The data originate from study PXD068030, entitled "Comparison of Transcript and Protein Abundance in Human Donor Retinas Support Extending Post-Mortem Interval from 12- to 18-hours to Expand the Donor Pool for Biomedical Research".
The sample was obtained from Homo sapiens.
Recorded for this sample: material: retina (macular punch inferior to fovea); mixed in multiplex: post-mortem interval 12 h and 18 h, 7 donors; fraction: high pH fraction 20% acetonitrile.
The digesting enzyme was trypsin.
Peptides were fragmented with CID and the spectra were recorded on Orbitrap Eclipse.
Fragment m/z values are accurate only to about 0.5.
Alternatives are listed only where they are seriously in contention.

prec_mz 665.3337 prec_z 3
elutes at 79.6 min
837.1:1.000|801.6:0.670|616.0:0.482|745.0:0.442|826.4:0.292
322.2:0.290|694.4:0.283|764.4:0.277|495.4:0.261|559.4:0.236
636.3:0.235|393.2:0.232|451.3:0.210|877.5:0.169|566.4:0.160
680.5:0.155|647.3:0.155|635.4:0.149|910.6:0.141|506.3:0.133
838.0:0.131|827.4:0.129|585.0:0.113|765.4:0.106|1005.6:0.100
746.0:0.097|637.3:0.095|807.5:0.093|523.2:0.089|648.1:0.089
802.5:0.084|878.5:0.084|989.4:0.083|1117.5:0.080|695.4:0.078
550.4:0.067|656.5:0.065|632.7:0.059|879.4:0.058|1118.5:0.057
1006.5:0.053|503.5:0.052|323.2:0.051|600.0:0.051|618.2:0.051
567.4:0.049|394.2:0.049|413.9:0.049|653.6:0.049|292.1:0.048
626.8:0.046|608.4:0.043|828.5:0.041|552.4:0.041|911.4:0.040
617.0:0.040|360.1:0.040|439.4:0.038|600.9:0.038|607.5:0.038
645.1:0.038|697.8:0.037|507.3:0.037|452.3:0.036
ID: (tmtpro)-DENYYQLEELAFR, 0.99
Elemental formula: C84[13C]7H133N19[15N]2O29
Cleavages seen: 9 of 12
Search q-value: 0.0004
Source protein: Microtubule-actin cross-linking factor 1, isoforms 1/2/3/4/5 (MACF1, Q9UPN3)
Position in protein: 496-508
Order not fixed by the main ion series: D1-Y4
Peak labels: {"322.2": "y2", "393.2": "y3", "506.3": "y4", "635.4": "y5", "764.4": "y6", "877.5": "y7", "439.4": "y7++", "1005.6": "y8", "503.5": "y8++", "585.0": "y9++", "826.4": "b4", "989.4": "b5", "1117.5": "b6", "559.4": "b6++", "616.0": "b7++", "680.5": "b8++", "745.0": "b9++", "801.6": "b10++", "837.1": "b11++", "910.6": "b12++", "550.4": "b6-H2O++", "394.2": "y3 isotope", "507.3": "y4 isotope", "765.4": "y6 isotope", "827.4": "b4 isotope", "878.5": "y7 isotope", "1006.5": "y8 isotope", "1118.5": "b6 isotope"}